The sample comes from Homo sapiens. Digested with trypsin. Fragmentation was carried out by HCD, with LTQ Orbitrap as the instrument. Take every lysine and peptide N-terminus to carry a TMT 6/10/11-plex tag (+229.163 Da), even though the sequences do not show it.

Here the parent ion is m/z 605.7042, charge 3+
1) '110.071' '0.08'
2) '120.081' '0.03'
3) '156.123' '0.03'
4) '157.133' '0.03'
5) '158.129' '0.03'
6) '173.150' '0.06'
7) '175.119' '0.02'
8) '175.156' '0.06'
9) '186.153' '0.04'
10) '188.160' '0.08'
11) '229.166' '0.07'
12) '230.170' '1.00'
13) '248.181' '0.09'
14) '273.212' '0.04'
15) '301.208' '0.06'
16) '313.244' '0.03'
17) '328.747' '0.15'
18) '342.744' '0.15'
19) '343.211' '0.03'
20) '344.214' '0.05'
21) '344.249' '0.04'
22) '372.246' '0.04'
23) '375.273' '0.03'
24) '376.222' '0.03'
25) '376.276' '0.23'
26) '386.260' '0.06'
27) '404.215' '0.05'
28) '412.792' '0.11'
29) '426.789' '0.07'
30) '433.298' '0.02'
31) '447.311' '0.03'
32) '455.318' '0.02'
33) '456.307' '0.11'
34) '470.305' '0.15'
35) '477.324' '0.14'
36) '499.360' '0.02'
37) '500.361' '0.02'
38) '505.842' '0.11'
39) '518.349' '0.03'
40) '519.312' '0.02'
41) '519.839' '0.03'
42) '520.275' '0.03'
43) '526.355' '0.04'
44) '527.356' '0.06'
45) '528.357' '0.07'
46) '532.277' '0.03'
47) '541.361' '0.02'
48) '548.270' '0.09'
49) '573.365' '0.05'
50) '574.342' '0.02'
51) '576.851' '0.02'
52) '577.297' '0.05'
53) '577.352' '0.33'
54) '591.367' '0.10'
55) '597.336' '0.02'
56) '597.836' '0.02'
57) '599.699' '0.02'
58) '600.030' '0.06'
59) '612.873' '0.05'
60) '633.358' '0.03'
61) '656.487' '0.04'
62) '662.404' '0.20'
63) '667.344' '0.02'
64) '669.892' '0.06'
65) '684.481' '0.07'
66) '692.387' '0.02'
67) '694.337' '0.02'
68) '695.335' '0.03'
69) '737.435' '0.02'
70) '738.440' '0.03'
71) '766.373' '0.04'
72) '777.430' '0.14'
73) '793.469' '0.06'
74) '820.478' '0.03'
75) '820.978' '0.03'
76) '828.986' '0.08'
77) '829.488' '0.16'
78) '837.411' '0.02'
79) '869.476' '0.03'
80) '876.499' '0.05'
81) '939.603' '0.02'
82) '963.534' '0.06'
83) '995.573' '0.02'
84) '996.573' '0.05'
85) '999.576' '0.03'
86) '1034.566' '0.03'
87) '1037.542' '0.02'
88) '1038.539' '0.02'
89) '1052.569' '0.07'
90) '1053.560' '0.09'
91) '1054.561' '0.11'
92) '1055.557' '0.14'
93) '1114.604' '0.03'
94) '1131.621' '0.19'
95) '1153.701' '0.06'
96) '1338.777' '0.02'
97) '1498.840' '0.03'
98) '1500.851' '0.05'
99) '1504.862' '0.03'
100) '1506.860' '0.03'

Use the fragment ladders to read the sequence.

The precursor appears at m/z 605.7042 with charge 3+; its neutral mass is 1814.091 Da.

Series: y; read from: C-terminus; start: water plus a proton (19.018):
y1 376.276: +357.258 = K(+229.16)
y2 477.324: +101.048 = T
y3 591.367: +114.043 = N
y4 662.404: +71.037 = A
y5 777.430: +115.026 = D
y6 876.499: +99.069 = V
y7 963.534: +87.035 = S
y8 1034.566: +71.032 = A
y9 1131.621: +97.055 = P
From the final y ion to the whole peptide (MH+): 683.48 = a gap that fits K(+229.16) + P, after taking off the terminal +229.16 (order open)

The b series goes from the N-terminus, and its starting value is a proton (1.007):
b2 684.481: +683.474 = a gap that fits K(+229.16) + P, after taking off the terminal +229.16 (order open)
b? 939.603: +255.122 = a gap, left open
b? 1153.701: +214.098 = a gap that fits D + V (order open)
b? 1338.777: +185.076 = a gap that fits A + N, or G + Q (order open)
The gap from the last b ion to the whole peptide (MH+, less water) is 458.31, which corresponds to a gap that fits K(+229.16) + T (order open)

What the steps support is <683.474>PASVDANTK; they leave the rest open.

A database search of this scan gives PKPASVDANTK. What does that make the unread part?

The gap of 683.474 is [+229.1629]-PK[+229.1629], calculated 683.474.
The peptide's calculated mass is 1814.087 Da.

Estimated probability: 99%
Peak labels:
| m/z | ion |
|---|---|
| 230.170 | whole tag |
| 342.744 | b2++ |
| 376.276 | y1 |
| 426.789 | b4++ |
| 470.305 | b5++ |
| 477.324 | y2 |
| 519.839 | b6++ |
| 526.355 | KPA internal |
| 574.342 | y3-NH3 |
| 577.352 | b7++ |
| 591.367 | y3 |
| 599.699 | parent-H2O+++ |
| 600.030 | parent-NH3+++ |
| 612.873 | b8++ |
| 656.487 | a2 |
| 662.404 | y4 |
| 669.892 | b9++ |
| 684.481 | b2 |
| 777.430 | y5 |
| 876.499 | y6 |
| 939.603 | b5 |
| 963.534 | y7 |
| 1034.566 | y8 |
| 1114.604 | y9-NH3 |
| 1131.621 | y9 |
| 1153.701 | b7 |
| 1338.777 | b9 |